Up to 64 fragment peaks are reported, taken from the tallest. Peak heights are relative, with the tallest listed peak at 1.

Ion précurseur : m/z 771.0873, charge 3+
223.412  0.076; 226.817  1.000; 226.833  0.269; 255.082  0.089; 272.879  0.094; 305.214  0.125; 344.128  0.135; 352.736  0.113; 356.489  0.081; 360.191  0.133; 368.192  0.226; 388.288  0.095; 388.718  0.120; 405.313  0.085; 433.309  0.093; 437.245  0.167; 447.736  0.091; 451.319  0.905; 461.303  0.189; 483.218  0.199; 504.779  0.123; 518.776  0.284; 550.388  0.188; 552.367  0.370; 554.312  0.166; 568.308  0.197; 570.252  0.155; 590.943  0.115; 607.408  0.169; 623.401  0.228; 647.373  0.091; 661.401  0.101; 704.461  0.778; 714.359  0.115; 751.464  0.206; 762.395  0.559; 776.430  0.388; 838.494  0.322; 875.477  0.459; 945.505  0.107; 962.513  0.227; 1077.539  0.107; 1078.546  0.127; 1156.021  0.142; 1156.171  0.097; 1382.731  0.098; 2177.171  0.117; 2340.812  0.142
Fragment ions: 451.319 [y1 +K[+304.2071]] | 550.388 [y2 +V] | 607.408 [y3 +G] | 704.461 [y4 +P] | 352.736 [y4++] | 661.401 [b3 +K[+304.2071]PM] | 776.430 [b4 +D] | 388.718 [b4++] | 437.245 [b5++ +P] | 518.776 [b6++ +Y] | 568.308 [b7++ +V] | 433.309 [y1-H2O] | 405.313 [a1] | 344.128 [PMD internal] | 360.191 [PYV internal] | 305.214 [intact tag]
ID: K[+304.2071]PMDPYVVEEDPGVK[+304.2071] (0.50); or [+304.2071]-KPMDPYVVEEDPGVK[+304.2071] (0.45)
The site of the modification is ambiguous.

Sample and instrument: Proteins were proteolysed with trypsin. The experiment used Orbitrap Fusion Lumos as its mass spectrometer.